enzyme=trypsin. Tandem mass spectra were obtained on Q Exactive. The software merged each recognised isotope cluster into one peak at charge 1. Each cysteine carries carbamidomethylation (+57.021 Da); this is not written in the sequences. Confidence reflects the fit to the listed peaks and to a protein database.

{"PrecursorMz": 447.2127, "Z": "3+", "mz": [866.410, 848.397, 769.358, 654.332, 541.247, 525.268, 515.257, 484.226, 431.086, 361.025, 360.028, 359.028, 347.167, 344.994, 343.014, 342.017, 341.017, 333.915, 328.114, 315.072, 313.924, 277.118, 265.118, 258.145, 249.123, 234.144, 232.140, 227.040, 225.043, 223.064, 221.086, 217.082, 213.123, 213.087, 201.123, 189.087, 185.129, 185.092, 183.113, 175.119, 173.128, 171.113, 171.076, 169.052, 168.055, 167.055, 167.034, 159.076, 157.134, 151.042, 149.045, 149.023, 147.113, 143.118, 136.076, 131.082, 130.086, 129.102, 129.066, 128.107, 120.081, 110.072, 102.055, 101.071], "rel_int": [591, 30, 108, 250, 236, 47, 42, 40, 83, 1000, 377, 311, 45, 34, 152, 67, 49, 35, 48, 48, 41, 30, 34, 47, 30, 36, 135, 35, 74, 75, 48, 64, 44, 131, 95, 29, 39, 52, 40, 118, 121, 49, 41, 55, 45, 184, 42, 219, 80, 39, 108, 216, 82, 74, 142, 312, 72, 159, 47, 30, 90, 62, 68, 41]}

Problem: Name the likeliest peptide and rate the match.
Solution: SAVTDPDLGHDGR
Probability correct: 99%

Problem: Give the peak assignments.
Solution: 175.119: y1; 232.140: y2; 347.167: y3; 484.226: y4; 541.247: y5; 654.332: y6; 769.358: y7; 866.410: y8; 159.076: b2; 258.145: b3; 848.397: y8-H2O; 131.082: a2; 328.114: int. DPD; 110.072: H immonium

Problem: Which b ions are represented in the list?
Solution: b2 and b3.